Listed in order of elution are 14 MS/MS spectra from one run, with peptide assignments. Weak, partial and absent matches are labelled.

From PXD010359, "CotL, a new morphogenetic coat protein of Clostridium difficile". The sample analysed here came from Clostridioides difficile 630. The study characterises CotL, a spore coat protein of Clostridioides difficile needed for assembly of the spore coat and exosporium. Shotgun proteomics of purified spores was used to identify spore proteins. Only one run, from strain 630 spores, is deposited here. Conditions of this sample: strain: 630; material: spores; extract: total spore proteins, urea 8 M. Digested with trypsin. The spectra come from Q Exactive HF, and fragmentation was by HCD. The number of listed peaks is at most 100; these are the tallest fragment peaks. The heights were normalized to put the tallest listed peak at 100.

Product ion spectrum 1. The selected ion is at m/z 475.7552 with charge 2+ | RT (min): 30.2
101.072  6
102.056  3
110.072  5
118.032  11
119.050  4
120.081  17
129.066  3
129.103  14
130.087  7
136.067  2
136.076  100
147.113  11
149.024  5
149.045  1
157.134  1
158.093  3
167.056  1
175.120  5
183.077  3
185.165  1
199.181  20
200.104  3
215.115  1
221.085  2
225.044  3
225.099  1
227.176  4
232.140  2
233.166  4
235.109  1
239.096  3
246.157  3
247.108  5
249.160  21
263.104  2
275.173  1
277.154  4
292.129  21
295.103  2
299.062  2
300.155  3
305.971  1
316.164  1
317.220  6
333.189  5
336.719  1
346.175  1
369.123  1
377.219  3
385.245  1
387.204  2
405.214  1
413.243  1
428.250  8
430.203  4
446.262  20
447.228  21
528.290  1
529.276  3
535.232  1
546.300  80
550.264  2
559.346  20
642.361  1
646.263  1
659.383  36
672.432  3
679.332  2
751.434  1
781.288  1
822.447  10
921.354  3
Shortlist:
1. GAYIVNTGR, probability 0.99
Modified residues: none; Chemical formula: C41H67N13O13; Calculated monoisotopic mass: 949.4981 Da; Precursor error: -2.4 ppm; Bond coverage: 7 of 8; Residues the ladder does not order: G1-A2
Ion assignments:
ion	m/z
a2	101.072
b2	129.066
immonium Y	136.076
y1-NH3	158.093
y1	175.120
y2-NH3	215.115
y2	232.140
int. AY	235.109
int. YI-CO	249.160
int. YI	277.154
b3	292.129
y3-NH3	316.164
y3	333.189
a4	377.219
b4-H2O	387.204
b4	405.214
int. IVNT	428.250
y4-NH3	430.203
y4	447.228
y5-H2O	528.290
y5-NH3	529.276
y5	546.300
y6-NH3	642.361
y6	659.383
y7	822.447

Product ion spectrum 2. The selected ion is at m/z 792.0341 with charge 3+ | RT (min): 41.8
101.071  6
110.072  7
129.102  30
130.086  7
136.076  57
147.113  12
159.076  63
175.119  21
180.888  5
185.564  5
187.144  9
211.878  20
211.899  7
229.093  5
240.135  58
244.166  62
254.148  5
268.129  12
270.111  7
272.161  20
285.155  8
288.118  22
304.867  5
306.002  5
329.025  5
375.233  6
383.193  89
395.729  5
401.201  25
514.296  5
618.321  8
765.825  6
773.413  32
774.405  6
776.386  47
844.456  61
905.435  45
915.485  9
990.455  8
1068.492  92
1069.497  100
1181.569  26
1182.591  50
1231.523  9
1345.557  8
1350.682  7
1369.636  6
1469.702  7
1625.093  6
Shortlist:
1. NGLQEEEREYN[Ammonia-loss]NAASQNSLPK, probability 0.15
2. N[Ammonia-loss]GLQEEEREYNNAASQNSLPK, probability 0.10
3. NGLQEEEREYNN[Ammonia-loss]AASQNSLPK, probability 0.05
4. something unlisted, probability 0.70
Localization is not certain.
Ion assignments for the leading candidate:
ion	m/z
immonium Q	101.071
y1-H2O	129.102
y1-NH3	130.086
immonium Y	136.076
y1	147.113
y2	244.166
b3-NH3	268.129
b3	285.155
b13++	765.825
y7	773.413
y8	844.456
y9	915.485
b10-NH3	1231.523
b11	1345.557

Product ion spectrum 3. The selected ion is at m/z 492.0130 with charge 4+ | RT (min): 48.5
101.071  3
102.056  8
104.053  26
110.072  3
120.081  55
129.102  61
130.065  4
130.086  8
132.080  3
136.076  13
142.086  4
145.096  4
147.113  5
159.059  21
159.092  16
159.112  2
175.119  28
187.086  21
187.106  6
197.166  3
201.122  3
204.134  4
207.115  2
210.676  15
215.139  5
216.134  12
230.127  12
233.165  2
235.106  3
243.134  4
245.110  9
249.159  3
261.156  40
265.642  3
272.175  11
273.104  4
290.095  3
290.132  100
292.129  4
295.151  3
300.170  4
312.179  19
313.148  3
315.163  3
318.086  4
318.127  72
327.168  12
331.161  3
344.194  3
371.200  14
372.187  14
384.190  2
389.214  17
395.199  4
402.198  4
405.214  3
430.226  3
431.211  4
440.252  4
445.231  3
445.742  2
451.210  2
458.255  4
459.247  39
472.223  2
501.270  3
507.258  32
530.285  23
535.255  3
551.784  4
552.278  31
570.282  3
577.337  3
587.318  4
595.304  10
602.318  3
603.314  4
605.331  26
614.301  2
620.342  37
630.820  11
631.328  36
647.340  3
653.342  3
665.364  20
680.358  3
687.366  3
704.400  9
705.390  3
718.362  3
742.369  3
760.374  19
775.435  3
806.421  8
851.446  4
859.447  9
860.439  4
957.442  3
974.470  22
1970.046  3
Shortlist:
1. KLESFVASKDVETAFHR selected as M+1, probability 0.99
Modified residues: none; Chemical formula: C88H138N24O27; Calculated monoisotopic mass: 1963.0163 Da; Bond coverage: 12 of 16; Source protein: Carbon monoxide dehydrogenase (cooS, Q18CR1); Residues the ladder does not order: K1-F5
Ion assignments:
ion	m/z
immonium E	102.056
immonium H	110.072
immonium F	120.081
y1	175.119
y3++	230.127
y4++	265.642
y2-NH3	295.151
y2	312.179
int. SKD	331.161
b6-NH3++	344.194
int. ASKD	402.198
int. SFVA	405.214
y7++	430.226
b4-H2O	440.252
y3	459.247
y4	530.285
y9++	551.784
a5	577.337
b5-H2O	587.318
y10++	595.304
b5	605.331
y5-NH3	614.301
y11++	630.820
y5	631.328
y12++	680.358
b6-NH3	687.366
b6	704.400
y6-H2O	742.369
y6	760.374
b7	775.435
y7	859.447
y8-NH3	957.442
y8	974.470

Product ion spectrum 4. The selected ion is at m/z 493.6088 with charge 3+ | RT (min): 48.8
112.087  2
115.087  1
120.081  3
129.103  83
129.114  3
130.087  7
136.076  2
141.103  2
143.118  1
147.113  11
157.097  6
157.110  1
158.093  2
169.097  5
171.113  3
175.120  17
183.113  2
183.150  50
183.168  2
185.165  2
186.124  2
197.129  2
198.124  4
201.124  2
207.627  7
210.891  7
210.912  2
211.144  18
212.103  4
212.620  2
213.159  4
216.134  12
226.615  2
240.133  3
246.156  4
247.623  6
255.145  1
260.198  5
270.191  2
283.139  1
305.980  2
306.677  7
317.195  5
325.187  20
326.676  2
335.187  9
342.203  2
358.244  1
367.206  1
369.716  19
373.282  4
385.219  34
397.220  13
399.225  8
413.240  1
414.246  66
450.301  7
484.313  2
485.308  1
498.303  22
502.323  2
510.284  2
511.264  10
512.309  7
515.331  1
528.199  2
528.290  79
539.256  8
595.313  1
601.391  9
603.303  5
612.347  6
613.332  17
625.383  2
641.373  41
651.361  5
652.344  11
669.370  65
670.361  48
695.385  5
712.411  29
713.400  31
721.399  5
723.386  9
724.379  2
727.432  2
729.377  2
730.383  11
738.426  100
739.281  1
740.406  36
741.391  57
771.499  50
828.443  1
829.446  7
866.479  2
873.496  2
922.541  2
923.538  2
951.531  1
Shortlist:
1. RLDINGAPINPAAR selected as M+1, probability 0.40
2. RLDIN[Deamidated]GAPINPAAR, probability 0.20
3. something unlisted, probability 0.40
Deamidation and a 13C precursor both add about 1 Da.
Ion assignments for the leading candidate:
ion	m/z
immonium R-NH3	112.087
a1	129.114
int. AP-CO	141.103
y1-H2O	157.110
y1-NH3	158.093
int. AP	169.097
y1	175.120
int. PI-CO	183.150
y4++	207.627
int. PI	211.144
int. NP	212.103
int. PAA	240.133
y2	246.156
b2	270.191
int. NPA	283.139
b5++	306.677
y3	317.195
int. PIN	325.187
b6-NH3++	326.676
b6++	335.187
int. LDI	342.203
b3-H2O	367.206
y7++	369.716
b3	385.219
y4-NH3	397.220
y4	414.246
b4	498.303
y5-NH3	511.264
y5	528.290
b5	612.347
y6	641.373
b6-H2O	651.361
b6-NH3	652.344
b6	669.370
a7	712.411
y7-NH3	721.399
b7-NH3	723.386
y7	738.426
b7	740.406
y9	866.479

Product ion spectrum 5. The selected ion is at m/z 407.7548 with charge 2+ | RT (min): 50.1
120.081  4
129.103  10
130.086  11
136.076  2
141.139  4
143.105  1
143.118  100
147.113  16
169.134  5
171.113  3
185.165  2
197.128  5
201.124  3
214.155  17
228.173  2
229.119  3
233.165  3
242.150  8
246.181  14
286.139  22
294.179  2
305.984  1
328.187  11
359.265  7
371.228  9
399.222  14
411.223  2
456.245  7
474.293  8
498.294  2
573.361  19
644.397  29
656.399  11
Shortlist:
1. [Carbamidomethyl]-IAVDIVK, probability 0.90
Modified residues: carbamidomethylation on the N-terminus; Chemical formula: C37H67N9O11; Calculated monoisotopic mass: 813.4960 Da; Precursor error: -1.2 ppm; Bond coverage: 6 of 6; Source protein: Biotin carboxylase (accC, Q187P8); Residues the ladder does not order: none
Ion assignments:
ion	m/z
y1-H2O	129.103
y1-NH3	130.086
a1	143.118
y1	147.113
b1	171.113
int. DI-CO	201.124
a2	214.155
y2-H2O	228.173
int. DI	229.119
b2	242.150
y2	246.181
int. AVD	286.139
int. VDI	328.187
y3	359.265
int. AVDI	399.222
b4	456.245
y4	474.293
y5	573.361
y6	644.397

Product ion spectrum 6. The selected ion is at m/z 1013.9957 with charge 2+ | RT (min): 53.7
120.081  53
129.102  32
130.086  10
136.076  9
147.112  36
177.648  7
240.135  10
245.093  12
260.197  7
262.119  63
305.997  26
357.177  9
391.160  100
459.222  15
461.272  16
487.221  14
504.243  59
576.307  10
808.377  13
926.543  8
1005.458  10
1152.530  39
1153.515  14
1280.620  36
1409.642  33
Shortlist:
1. FNELIEKTNEMTDSNIK selected as M+1, probability 0.99
Modified residues: none; Chemical formula: C86H140N22O32S; Calculated monoisotopic mass: 2024.9725 Da; Bond coverage: 11 of 16; Source protein: Spore coat protein CotB (cotB, Q18C29); Residues the ladder does not order: F1-N2, T8-E10, M11-T12, S14-N15
Ion assignments:
ion	m/z
immonium F	120.081
y1-H2O	129.102
y1-NH3	130.086
y1	147.112
b2-NH3	245.093
y2	260.197
b2	262.119
int. NEL	357.177
b3	391.160
y4	461.272
b4-NH3	487.221
b4	504.243
y5	576.307
y7	808.377
y10	1152.530
y11	1280.620
y12	1409.642

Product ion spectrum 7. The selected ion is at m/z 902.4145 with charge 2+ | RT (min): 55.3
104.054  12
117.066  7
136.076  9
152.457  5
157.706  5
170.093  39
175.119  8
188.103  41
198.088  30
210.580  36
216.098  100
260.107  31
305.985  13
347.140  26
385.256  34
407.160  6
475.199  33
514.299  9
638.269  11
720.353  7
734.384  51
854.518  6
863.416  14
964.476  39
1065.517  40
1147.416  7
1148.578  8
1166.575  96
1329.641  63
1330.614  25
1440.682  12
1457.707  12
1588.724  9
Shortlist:
1. [Carbamidomethyl]-SAMQYTTTEGYEPLR, probability 0.70
2. something unlisted, probability 0.30
Ion assignments:
ion	m/z
immonium M	104.054
a1	117.066
immonium Y	136.076
y1	175.119
a2	188.103
b2-H2O	198.088
b2	216.098
int. MQ	260.107
b3	347.140
y3	385.256
b4	475.199
y4	514.299
b5	638.269
y12-H2O++	720.353
y6	734.384
y7	863.416
y8	964.476
y9	1065.517
y10-H2O	1148.578
y10	1166.575
y11	1329.641
y12-NH3	1440.682
y12	1457.707
y13	1588.724

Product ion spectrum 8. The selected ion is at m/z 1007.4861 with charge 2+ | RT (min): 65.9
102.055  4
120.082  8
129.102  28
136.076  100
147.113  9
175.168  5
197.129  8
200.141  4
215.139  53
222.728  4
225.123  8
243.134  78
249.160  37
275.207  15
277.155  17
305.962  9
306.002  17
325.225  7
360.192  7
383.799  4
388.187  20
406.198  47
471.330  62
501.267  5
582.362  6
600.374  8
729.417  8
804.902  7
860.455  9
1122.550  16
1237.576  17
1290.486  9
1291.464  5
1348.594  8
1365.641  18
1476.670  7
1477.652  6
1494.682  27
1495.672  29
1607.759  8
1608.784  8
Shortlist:
1. ELYIEQDDFMEEPVKK selected as M+1, probability 0.99
Modified residues: none; Chemical formula: C90H137N19O31S; Calculated monoisotopic mass: 2011.9449 Da; Bond coverage: 12 of 15; Source protein: Glutamine--tRNA ligase (glnS, Q188C8); Residues the ladder does not order: E1-L2, D8-F9, P13-V14
Ion assignments:
ion	m/z
a1	102.055
immonium F	120.082
y1-H2O	129.102
immonium Y	136.076
y1	147.113
int. PV	197.129
a2	215.139
b2-H2O	225.123
b2	243.134
int. LY-CO	249.160
y2	275.207
int. LY	277.155
int. PVK	325.225
b3-H2O	388.187
b3	406.198
y4	471.330
b4-H2O	501.267
y5-H2O	582.362
y5	600.374
y6	729.417
y7	860.455
y9	1122.550
y10	1237.576
y11-NH3	1348.594
y11	1365.641
y12-H2O	1476.670
y12-NH3	1477.652
y12	1494.682
y13	1607.759

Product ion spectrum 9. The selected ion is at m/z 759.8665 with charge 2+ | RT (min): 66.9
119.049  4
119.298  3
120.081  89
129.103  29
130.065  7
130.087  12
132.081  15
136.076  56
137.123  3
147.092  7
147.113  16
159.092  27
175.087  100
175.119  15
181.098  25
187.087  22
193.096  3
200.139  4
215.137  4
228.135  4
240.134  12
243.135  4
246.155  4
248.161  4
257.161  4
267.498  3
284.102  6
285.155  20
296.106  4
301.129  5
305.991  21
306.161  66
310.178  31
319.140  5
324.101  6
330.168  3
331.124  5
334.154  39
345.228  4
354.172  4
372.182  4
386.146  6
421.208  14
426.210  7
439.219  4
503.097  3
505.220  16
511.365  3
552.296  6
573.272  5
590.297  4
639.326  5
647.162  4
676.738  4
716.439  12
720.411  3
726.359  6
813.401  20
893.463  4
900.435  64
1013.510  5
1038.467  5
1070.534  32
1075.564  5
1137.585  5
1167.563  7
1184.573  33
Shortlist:
1. FWNGISSSSLEYK selected as M+1, probability 0.99
Modified residues: none; Chemical formula: C70H100N16O22; Calculated monoisotopic mass: 1516.7198 Da; Bond coverage: 11 of 12; Source protein: Maltose phosphorylase/glycosyl hydrolase/vacuolar acid trehalase (mapA, Q185X8); Residues the ladder does not order: F1-W2
Ion assignments:
ion	m/z
immonium F	120.081
y1-H2O	129.103
y1-NH3	130.087
immonium Y	136.076
y1	147.113
immonium W	159.092
int. LE-CO	215.137
int. LE	243.135
int. NGI	285.155
int. WN	301.129
a2	306.161
y2	310.178
b2	334.154
y3-H2O	421.208
y3	439.219
b4	505.220
y4	552.296
y5	639.326
y6	726.359
y7	813.401
y8	900.435
y9	1013.510
y10	1070.534
y11-NH3	1167.563
y11	1184.573

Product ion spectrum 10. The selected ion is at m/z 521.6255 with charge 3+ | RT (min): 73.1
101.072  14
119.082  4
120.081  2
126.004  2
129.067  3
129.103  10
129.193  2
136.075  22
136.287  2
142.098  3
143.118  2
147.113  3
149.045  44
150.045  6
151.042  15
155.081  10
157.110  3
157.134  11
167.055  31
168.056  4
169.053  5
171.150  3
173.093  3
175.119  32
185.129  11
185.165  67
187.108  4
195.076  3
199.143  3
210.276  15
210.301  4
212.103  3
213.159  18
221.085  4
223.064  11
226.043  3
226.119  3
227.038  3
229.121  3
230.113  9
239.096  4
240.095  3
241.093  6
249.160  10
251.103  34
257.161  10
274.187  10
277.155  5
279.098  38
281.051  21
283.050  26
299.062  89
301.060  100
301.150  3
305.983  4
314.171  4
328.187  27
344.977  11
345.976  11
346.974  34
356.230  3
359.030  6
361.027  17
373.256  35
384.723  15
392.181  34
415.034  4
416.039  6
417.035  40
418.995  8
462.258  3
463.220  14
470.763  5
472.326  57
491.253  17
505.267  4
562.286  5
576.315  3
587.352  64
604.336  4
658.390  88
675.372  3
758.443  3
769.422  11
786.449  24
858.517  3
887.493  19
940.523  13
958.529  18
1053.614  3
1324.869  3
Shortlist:
1. VIDYLATQADVVVR selected as M+1, probability 0.99
Modified residues: none; Chemical formula: C70H116N18O22; Calculated monoisotopic mass: 1560.8512 Da; Bond coverage: 12 of 13; Source protein: Adenylosuccinate synthetase (purA, Q181Q7); Residues the ladder does not order: V1-I2
Ion assignments:
ion	m/z
immonium Q	101.072
immonium Y	136.075
int. AT-H2O	155.081
y1-H2O	157.110
int. LA-CO	157.134
int. VV-CO	171.150
int. AT	173.093
y1	175.119
int. LA	185.129
a2	185.165
int. VV	199.143
int. TQ-H2O	212.103
b2	213.159
int. ID	229.121
int. TQ	230.113
int. YL-CO	249.160
int. DY-CO	251.103
y2-NH3	257.161
y2	274.187
int. YL	277.155
int. DY	279.098
int. ATQ	301.150
int. DVV	314.171
b3	328.187
y3-NH3	356.230
y3	373.256
y7-H2O++	384.723
int. IDY	392.181
int. DYLA	463.220
y9-H2O++	470.763
y4	472.326
b4	491.253
int. IDYL	505.267
y5	587.352
b5	604.336
y6	658.390
b6	675.372
y7-NH3	769.422
y7	786.449
y8	887.493
y9-H2O	940.523
y9	958.529
y10-H2O	1053.614

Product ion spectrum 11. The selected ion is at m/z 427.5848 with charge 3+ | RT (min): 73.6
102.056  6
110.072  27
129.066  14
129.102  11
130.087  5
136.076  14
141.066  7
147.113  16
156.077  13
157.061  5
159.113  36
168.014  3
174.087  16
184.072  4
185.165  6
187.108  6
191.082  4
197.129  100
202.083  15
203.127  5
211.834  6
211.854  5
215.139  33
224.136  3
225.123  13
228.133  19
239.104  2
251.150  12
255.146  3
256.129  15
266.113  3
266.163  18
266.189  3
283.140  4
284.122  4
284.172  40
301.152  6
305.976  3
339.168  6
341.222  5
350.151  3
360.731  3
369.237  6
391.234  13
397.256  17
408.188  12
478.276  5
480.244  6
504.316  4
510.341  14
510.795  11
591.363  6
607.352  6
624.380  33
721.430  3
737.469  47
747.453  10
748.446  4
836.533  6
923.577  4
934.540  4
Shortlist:
1. ELNSVLNLLHK selected as M+1, probability 0.99
Modified residues: none; Chemical formula: C57H98N16O17; Calculated monoisotopic mass: 1278.7296 Da; Bond coverage: 8 of 10; Source protein: 3-dehydroquinate dehydratase (aroD, Q186A6); Residues the ladder does not order: E1-N3
Ion assignments:
ion	m/z
a1	102.056
immonium H	110.072
y1-H2O	129.102
y1-NH3	130.087
y1	147.113
a2	215.139
b2-H2O	225.123
y2-H2O	266.163
int. NSV-H2O	283.140
y2	284.172
int. NSV	301.152
b3-H2O	339.168
y6++	369.237
y3	397.256
int. NLLH	478.276
y4	510.341
y9-NH3++	510.795
y5-NH3	607.352
y5	624.380
y6	737.469
y7	836.533
y8	923.577

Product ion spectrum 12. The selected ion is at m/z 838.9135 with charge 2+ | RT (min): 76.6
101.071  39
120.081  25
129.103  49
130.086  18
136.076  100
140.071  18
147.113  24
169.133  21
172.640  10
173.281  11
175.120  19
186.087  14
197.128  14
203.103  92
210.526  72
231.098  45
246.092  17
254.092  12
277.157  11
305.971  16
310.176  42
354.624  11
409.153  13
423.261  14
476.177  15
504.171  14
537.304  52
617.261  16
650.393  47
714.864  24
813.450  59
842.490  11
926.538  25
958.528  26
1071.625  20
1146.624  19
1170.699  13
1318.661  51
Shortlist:
1. TEQGN[Deamidated]GYLYLNLYK, probability 0.90
Modified residues: deamidation on N5; Chemical formula: C77H113N17O25; Calculated monoisotopic mass: 1675.8094 Da; Precursor error: +1.8 ppm; Bond coverage: 10 of 13; Source protein: Intracellular serine protease (isp, Q187W2); Residues the ladder does not order: T1-E2, G4-N5, G6-Y7
Ion assignments:
ion	m/z
immonium Q	101.071
y1-H2O	129.103
y1-NH3	130.086
immonium Y	136.076
y1	147.113
int. QG	186.087
a2	203.103
b2	231.098
int. YL	277.157
y2	310.176
y3	423.261
y4	537.304
y5	650.393
y6	813.450
y7	926.538
y9	1146.624
y11	1318.661

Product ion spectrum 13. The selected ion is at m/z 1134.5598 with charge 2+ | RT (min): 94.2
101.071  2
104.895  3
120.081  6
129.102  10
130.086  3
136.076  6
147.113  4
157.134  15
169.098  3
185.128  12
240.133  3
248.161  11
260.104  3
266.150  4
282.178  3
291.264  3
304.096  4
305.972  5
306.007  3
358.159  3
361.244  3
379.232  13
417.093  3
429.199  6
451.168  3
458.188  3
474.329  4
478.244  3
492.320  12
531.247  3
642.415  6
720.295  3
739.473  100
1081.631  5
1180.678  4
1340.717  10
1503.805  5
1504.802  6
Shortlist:
1. ALEDMGFYC[Carbamidomethyl]VDNLPPALITK selected as M+1, probability 0.99
Modified residues: carbamidomethylation on C9; Chemical formula: C102H159N23O31S2; Calculated monoisotopic mass: 2266.1014 Da; Bond coverage: 12 of 19; Source protein: Nucleotide-binding protein CD630_34000 (CD630_34000, Q180P8); Residues the ladder does not order: A1-L2, E3-D4, M5-F7, D11-L13, P15-A16
Ion assignments:
ion	m/z
immonium F	120.081
y1-H2O	129.102
y1-NH3	130.086
immonium Y	136.076
y1	147.113
a2	157.134
int. PA	169.098
b2	185.128
y2	248.161
int. C[Carbamidomethyl]V	260.104
int. PPA	266.150
int. DMG	304.096
int. LED	358.159
y3	361.244
int. LPPA	379.232
b4	429.199
int. DMGF	451.168
y4	474.329
int. PPALI	492.320
y6	642.415
y7	739.473
y10	1081.631
y11	1180.678
y12	1340.717
y13	1503.805
y13 13C	1504.802

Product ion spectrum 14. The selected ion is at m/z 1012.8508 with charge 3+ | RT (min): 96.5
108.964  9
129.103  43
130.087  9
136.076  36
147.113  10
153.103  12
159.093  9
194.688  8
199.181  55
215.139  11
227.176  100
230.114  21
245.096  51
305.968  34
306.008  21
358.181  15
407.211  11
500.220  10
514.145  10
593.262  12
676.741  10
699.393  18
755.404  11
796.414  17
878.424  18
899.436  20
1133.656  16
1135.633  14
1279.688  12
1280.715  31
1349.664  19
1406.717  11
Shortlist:
1. ILIPM[Oxidation]INEAVGIYADGVASKEEIDEAMK selected as M+1, probability 0.60
2. something unlisted, probability 0.40
Ion assignments:
ion	m/z
y1-H2O	129.103
y1-NH3	130.087
immonium Y	136.076
y1	147.113
a2	199.181
b2	227.176
int. PM[Oxidation]	245.096
int. IPM[Oxidation]	358.181
y5	593.262
y25+++	899.436
b12	1280.715
y12	1349.664